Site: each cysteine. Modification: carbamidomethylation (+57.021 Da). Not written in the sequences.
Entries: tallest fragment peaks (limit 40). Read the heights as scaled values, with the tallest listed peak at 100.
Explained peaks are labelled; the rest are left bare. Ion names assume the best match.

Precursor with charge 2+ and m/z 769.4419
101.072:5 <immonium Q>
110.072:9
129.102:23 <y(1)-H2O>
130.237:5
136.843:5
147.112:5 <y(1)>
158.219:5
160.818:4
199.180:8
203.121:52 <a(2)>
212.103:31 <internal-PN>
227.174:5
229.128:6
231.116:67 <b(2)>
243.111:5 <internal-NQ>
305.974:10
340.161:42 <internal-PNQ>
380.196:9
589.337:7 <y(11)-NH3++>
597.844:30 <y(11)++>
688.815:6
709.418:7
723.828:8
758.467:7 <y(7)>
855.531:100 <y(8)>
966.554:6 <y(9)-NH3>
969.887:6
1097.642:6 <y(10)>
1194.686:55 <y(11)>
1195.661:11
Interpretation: MVIPNQPPLTATKK (0.90)
Cleavages seen: 6 of 13
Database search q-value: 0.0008
From protein: Lipoma-preferred partner (LPP, Q93052)
Location: 164-177
Observed mass: 1536.869 Da
Order taken from the database: M1-V2, N5-Q6, P8-K13

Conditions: The sample was prepared from Homo sapiens. The sample: run type: fraction series; material: kidney cortex biopsy, pooled; fraction: gel slice 10. Proteolysis: trypsin. The peptides were measured on Q Exactive HF.